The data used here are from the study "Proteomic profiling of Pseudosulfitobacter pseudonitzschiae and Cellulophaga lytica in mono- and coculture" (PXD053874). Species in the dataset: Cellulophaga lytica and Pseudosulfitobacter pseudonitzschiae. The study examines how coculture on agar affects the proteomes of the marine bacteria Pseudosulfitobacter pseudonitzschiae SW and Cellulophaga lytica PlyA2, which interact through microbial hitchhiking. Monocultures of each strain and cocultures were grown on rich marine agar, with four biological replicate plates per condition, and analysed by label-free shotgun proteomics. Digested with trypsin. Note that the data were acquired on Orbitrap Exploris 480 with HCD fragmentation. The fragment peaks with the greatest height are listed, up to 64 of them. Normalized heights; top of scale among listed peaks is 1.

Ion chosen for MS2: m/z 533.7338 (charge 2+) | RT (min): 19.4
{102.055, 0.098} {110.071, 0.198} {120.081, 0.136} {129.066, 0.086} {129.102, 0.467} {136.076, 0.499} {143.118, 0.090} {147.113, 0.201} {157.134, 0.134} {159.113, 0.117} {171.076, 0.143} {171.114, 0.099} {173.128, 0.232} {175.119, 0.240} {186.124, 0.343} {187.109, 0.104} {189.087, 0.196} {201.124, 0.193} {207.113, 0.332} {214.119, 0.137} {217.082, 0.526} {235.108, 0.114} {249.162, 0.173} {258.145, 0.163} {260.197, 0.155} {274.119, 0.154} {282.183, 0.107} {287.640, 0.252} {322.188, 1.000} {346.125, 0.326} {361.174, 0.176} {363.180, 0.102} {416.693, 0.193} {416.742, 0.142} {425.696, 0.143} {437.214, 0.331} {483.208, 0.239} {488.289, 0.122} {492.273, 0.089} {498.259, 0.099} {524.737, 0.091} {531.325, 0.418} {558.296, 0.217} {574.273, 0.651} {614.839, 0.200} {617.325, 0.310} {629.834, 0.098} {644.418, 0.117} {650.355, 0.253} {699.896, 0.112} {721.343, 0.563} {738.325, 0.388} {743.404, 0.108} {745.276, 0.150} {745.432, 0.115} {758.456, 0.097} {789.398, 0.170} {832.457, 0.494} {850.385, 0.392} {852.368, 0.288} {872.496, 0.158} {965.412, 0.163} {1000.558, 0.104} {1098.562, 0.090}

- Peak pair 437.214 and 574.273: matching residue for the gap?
  Taking the difference yields 137.059, in agreement with histidine (H), residue mass 137.059.

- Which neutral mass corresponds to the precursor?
  Result 1065.453 Da; calc: (m/z − 1.00728) × 2.

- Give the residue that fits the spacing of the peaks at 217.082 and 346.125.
  The distance between the peaks is 129.043, which fits the residue mass of glutamate (E), 129.043.

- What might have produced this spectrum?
  TDEFHDFR
Conf.: very high, 99%

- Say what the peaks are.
  y1 at 175.119, y2 at 322.188, y3 at 437.214, y4 at 574.273, y4++ at 287.640, y5 at 721.343, y5++ at 361.174, y6 at 850.385, y6++ at 425.696, y7 at 965.412, y7++ at 483.208, b2 at 217.082, b3 at 346.125, b6 at 745.276, y6-H2O++ at 416.693, a2 at 189.087, E immonium at 102.055, H immonium at 110.071, F immonium at 120.081

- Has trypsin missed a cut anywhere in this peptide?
  None present.

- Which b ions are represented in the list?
  b2, b3 and b6.

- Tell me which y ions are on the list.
  y1, y2, y3, y4, y5, y6 and y7.

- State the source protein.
  sulfate adenylyltransferase (Celly_1971, F0RD92, Cellulophaga lytica), residues 233 to 240.